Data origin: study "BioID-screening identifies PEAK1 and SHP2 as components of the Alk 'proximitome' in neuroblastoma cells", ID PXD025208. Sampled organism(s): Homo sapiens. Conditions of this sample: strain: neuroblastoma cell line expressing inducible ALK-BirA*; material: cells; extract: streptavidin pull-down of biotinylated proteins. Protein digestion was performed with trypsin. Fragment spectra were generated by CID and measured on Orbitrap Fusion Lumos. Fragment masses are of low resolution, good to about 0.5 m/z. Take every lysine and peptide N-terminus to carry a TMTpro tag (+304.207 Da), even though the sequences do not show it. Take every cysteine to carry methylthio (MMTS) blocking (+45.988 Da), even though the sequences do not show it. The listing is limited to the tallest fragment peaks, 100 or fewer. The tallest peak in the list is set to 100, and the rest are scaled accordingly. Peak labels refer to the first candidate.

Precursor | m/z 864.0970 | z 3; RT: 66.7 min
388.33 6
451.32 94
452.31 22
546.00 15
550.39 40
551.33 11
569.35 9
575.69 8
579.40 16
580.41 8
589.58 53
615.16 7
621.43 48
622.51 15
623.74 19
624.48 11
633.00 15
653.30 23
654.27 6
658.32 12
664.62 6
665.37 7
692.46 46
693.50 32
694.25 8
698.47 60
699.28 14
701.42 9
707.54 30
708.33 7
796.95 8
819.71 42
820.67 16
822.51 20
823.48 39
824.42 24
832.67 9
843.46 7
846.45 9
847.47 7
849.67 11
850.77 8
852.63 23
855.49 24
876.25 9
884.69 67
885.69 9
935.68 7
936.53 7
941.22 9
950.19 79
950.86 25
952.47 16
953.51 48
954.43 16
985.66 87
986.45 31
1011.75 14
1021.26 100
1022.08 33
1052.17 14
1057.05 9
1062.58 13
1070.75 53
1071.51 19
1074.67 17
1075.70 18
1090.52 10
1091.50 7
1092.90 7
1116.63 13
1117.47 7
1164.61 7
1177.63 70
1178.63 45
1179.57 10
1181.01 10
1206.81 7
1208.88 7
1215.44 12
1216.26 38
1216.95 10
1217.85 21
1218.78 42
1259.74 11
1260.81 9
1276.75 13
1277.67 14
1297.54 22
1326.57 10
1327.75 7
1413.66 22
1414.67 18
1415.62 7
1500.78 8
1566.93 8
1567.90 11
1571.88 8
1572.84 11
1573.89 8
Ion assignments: 451.32 y1; 550.39 y2; 621.43 y3; 692.46 y4; 823.48 y5; 952.47 y6; 1326.57 y9; 1500.78 y11; 1011.75 y16^2; 1092.90 y17^2; 569.35 b2; 822.51 b5; 953.51 b6; 1090.52 b7; 546.00 b7^2; 633.00 b9^2; 950.19 b14^2; 985.66 b15^2; 1021.26 b16^2; 1070.75 b17^2; 589.58 b8^2 or y8^2; 698.47 b10-H2O^2 or y10-H2O^2; 707.54 y10^2 or b10^2; 819.71 y12^2 or b12^2; 884.69 b13^2 or y13^2; 1062.58 y7-H2O or a7; 1177.63 y8 or b8; 1413.66 y10 or b10; 452.31 y1+i; 622.51 y3+i; 824.42 y5+i; 954.43 b6+i; 1091.50 b7+i; 1327.75 y9+i
Best candidate: TYPGVMHSSCPQEMAAVK
P(correct): 99%
Calculated mass: 2589.2709 Da | Precursor error: -0.7 ppm | Intensity explained: 57% | Bonds covered: 12 of 17 | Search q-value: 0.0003 | Protein match: Acyl-protein thioesterase 2 (LYPLA2, O95372) | Protein's organism: Homo sapiens | Precursor neutral mass: 2589.269 Da